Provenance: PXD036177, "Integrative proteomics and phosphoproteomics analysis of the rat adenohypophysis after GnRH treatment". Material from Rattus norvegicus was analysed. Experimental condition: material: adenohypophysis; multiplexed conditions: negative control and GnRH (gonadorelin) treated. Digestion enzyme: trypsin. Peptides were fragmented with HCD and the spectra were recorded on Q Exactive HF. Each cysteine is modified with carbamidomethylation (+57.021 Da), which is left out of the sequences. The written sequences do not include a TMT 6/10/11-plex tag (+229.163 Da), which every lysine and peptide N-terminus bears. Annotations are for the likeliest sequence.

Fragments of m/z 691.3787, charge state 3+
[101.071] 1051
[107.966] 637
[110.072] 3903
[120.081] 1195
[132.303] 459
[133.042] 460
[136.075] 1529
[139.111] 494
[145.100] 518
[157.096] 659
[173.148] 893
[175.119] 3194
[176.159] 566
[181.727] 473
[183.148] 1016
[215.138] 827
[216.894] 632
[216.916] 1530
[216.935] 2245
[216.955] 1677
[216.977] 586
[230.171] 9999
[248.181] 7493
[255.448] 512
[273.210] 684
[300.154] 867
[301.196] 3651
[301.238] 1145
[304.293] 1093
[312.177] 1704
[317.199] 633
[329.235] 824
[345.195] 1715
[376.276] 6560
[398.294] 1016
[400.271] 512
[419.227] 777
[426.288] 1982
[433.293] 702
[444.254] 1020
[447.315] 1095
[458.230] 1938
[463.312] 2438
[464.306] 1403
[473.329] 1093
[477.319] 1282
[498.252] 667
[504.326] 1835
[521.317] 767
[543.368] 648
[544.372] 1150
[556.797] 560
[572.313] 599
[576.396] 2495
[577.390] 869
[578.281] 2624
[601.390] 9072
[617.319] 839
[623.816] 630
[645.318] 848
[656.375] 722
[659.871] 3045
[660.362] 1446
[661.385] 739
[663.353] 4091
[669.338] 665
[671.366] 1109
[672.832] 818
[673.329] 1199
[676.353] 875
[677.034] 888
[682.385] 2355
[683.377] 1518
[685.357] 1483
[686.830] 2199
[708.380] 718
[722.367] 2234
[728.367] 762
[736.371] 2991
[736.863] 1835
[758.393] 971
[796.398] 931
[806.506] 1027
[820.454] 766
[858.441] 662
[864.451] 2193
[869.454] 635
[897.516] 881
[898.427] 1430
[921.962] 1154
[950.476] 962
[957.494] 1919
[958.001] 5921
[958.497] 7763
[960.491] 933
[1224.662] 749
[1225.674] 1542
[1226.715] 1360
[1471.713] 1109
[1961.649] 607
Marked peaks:
y1 +K: 376.276
y2 +A: 447.315
y3 +G: 504.326
y4 +P: 601.390
y4++: 301.196
y13++: 864.451
b1 +D: 345.195
b3 +NW: 645.318
b5++ +NR: 458.230
b9++: 686.830
b10 +V: 1471.713
b10++: 736.371
b5-NH3: 898.427
b6-NH3++: 498.252
a1: 317.199
a3: 617.319
parent-H2O+++: 685.357
C(cam) immonium: 133.042
intact tag: 230.171
Plausible peptides:
#1 DNWNRPICSVPGAK [99%]
Modifications: only the fixed ones
Mass error: +5.0 ppm
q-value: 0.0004
Source protein: Serine palmitoyltransferase 2 (Sptlc2, Q3B7D2)
Position in protein: 130-143
Taxon: Rattus norvegicus
Precursor neutral mass: 2071.114 Da